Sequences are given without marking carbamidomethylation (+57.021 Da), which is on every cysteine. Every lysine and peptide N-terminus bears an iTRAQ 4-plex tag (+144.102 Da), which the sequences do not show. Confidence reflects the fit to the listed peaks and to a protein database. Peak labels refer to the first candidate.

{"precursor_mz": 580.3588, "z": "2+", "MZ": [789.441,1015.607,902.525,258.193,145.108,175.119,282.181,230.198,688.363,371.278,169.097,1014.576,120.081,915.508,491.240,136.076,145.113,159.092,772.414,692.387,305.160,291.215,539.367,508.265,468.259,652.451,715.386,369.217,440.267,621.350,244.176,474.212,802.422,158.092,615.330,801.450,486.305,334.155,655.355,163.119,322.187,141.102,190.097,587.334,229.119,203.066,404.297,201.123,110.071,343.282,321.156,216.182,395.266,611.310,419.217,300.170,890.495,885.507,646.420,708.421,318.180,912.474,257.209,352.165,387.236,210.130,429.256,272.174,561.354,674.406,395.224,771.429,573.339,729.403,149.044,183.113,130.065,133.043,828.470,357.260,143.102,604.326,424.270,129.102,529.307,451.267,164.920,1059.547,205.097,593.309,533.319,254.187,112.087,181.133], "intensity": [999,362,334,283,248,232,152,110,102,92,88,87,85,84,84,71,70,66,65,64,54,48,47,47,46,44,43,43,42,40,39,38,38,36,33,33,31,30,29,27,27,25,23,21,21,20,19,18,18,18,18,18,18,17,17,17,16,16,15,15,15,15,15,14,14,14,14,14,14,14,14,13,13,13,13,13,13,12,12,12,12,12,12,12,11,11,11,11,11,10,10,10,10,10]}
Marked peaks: y1 = 175.12, y2 = 322.19, y3 = 508.27, y4 = 621.35, y5 = 692.39, y6 = 789.44, y6 2+ = 395.22, y7 = 902.53, b1 = 258.19, b2 = 371.28, b4 = 539.37, b5 = 652.45, y1-NH3 = 158.09, y2-NH3 = 305.16, y3-NH3 = 491.24, y4-NH3 = 604.33, y6-NH3 = 772.41, a1 = 230.20, a2 = 343.28, int. PA-CO = 141.10, int. PA = 169.10, int. IW-CO = 272.17, int. IPA = 282.18, int. IW = 300.17, int. WF = 334.16, int. IPAI = 395.27, int. PAIW = 468.26, int. PAIWF = 615.33, Imm-R-NH3 = 112.09, Imm-F = 120.08, Imm-W = 159.09, whole tag = 145.11
Assignment: IIPAIWFR - secure
Modifications: only the fixed ones
Formula: C56[13C]3H90N13[15N]O10
Theoretical neutral mass: 1158.7035 Da
Mass error: -0.4 ppm
Intensity explained: 65%
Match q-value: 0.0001
Species: Mus musculus

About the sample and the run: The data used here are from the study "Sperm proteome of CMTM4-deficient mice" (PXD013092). Taxon: Mus musculus. Protease used: trypsin. Instrument of acquisition: Q Exactive.